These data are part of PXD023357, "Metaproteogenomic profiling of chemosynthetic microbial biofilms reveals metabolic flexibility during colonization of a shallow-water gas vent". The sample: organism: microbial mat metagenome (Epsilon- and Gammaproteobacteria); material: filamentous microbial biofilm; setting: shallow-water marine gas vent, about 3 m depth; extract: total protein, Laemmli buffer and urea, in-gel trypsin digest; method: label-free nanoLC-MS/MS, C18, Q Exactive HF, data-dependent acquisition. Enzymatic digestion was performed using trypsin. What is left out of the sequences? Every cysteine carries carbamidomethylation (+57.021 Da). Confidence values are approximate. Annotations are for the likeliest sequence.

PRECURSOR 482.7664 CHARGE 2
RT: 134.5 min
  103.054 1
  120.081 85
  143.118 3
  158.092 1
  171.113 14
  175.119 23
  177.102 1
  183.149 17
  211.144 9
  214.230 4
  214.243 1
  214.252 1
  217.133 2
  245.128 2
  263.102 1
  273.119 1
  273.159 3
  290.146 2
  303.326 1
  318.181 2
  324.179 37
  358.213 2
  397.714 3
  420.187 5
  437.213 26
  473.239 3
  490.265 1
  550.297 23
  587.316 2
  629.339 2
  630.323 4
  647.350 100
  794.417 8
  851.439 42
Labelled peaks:
120.081	imm F
143.118	a2
158.092	y1-NH3
171.113	b2
175.119	y1
183.149	internal PI-CO
211.144	internal PI
217.133	internal FP-CO
245.128	internal FP
263.102	internal FD
273.119	y2-NH3
290.146	y2
318.181	b3
324.179	y5 2+
358.213	internal FPI
397.714	y6 2+
420.187	y3-NH3
437.213	y3
473.239	internal PIFD
550.297	y4
629.339	y5-H2O
630.323	y5-NH3
647.350	y5
794.417	y6
851.439	y7
Possible identities:
1) IGFPIFDR [50%]
2) LGFPIFDR [50%]
Observed mass: 963.518 Da